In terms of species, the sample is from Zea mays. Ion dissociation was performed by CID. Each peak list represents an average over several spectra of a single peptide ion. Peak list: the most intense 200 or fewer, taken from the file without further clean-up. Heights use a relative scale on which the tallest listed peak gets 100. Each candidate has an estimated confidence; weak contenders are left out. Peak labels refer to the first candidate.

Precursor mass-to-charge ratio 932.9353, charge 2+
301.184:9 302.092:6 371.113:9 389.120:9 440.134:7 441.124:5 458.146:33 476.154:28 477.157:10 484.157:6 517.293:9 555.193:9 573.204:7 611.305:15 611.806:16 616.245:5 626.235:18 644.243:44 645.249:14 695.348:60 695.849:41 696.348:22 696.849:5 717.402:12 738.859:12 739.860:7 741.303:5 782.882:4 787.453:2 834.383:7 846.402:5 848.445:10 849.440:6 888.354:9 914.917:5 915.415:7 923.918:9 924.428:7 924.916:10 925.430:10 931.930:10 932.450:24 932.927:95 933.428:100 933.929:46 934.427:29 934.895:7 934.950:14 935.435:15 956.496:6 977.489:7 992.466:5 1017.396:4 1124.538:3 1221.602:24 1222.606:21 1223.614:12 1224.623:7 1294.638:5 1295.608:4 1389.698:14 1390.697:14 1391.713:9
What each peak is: 517.293 y5, 717.402 y7, 848.445 y8, 977.489 y9, 1124.538 y10, 1221.602 y11, 611.305 y11^2+, 1389.698 y13, 695.348 y13^2+, 738.859 y14^2+, 302.092 b3, 389.120 b4, 476.154 b5, 573.204 b6, 644.243 b7, 741.303 b8, 888.354 b9, 1017.396 b10, 371.113 b4-18, 458.146 b5-18, 555.193 b6-18, 626.235 b7-18, 616.245 a7, 923.918 precursor-18^2+, 932.927 precursor^2+, 477.157 b5 iso1, 611.806 y11^2+ iso1, 645.249 b7 iso1, 695.849 y13^2+ iso1, 696.348 y13^2+ iso2, 696.849 y13^2+ iso3, 849.440 y8 iso1, 924.428 precursor-18^2+ iso1, 924.916 precursor-18^2+ iso2, 925.430 precursor-18^2+ iso3, 933.428 precursor^2+ iso1, 933.929 precursor^2+ iso2, 934.427 precursor^2+ iso3, 1222.606 y11 iso1, 1223.614 y11 iso2, 1224.623 y11 iso3, 1390.697 y13 iso1, 1391.713 y13 iso2
Best hit: ADDSSPAPFEMTVEGALK (prob. 99%)
Explained intensity: 85%
Order taken from the database: A1-D3, T12-V13, E14-K18